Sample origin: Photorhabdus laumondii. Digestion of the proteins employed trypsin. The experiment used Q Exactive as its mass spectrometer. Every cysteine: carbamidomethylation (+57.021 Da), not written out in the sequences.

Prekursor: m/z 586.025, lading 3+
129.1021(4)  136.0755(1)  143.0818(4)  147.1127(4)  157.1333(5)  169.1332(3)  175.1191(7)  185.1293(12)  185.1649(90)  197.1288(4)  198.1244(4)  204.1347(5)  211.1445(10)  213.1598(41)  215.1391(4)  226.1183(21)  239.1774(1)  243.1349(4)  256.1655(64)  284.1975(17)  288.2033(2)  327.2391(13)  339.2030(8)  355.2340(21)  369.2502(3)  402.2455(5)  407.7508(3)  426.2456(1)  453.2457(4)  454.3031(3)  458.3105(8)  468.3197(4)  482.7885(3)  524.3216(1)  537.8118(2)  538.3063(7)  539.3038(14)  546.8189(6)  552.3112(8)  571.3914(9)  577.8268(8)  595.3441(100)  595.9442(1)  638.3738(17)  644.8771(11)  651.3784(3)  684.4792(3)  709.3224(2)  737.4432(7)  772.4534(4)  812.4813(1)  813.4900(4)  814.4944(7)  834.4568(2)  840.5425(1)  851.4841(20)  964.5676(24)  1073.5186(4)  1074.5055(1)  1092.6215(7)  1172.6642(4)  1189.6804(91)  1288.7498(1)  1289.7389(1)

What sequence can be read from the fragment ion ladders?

The neutral mass is 1755.053 Da for the 3+ precursor at m/z 586.025.

Series: y; read from: C-terminus; start: water plus a proton (19.018):
y1 175.1191: +156.1013 = R
y2 288.2033: +113.0842 = L/I
y3 402.2455: +114.0422 = N
y4 539.3038: +137.0583 = H
y5 638.3738: +99.0700 = V
y6 737.4432: +99.0694 = V
y7 851.4841: +114.0409 = N
y8 964.5676: +113.0835 = L/I
y9 1092.6215: +128.0539 = Q
y10 1189.6804: +97.0589 = P
y11 1288.7498: +99.0694 = V
Delta mass, final y ion to intact peptide (MH+): 467.31 = a stretch that the mass alone does not identify

b series read N-terminus first; origin at a proton (1.007):
b2 213.1598: +212.1525 = possibly L/I + V
b3 284.1975: +71.0377 = A
b4 355.2340: +71.0365 = A
b5 468.3197: +113.0857 = L/I

Sequence with mass gaps: <212.1525>AALVPQLNVVHNLR. I and L are not distinguished.

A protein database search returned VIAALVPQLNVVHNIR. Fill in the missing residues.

212.1525 Da is VI, whose residues add up to 212.152.
Calculated mass 1755.052 Da; observed 1755.053 Da.

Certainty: 99%
Peak labels:
- 175.1191: y1
- 288.2033: y2
- 402.2455: y3
- 539.3038: y4
- 638.3738: y5
- 737.4432: y6
- 851.4841: y7
- 426.2456: y7(2+)
- 964.5676: y8
- 482.7885: y8(2+)
- 1092.6215: y9
- 546.8189: y9(2+)
- 1189.6804: y10
- 595.3441: y10(2+)
- 1288.7498: y11
- 644.8771: y11(2+)
- 772.4534: y14(2+)
- 213.1598: b2
- 284.1975: b3
- 355.2340: b4
- 468.3197: b5
- 834.4568: y7-NH3
- 538.3063: y9-NH3(2+)
- 1172.6642: y10-NH3
- 185.1649: a2
- 327.2391: a4
- 143.0818: internal-AA
- 157.1333: internal-IA-CO
- 169.1332: internal-VP-CO
- 185.1293: internal-IA
- 197.1288: internal-VP
- 198.1244: internal-PQ-CO
- 226.1183: internal-PQ
- 256.1655: internal-IAA
- 339.2030: internal-PQL
- 369.2502: internal-IAAL
- 453.2457: internal-PQLN
- 552.3112: internal-PQLNV
- 651.3784: internal-PQLNVV
- 1289.7389: y11 isotope
Probably mixed in: KNELTVDDSAIIGIIR/3 at m/z 586.33, with y4 458.3105, y5 571.3914, y6 684.4792, b10 1073.5186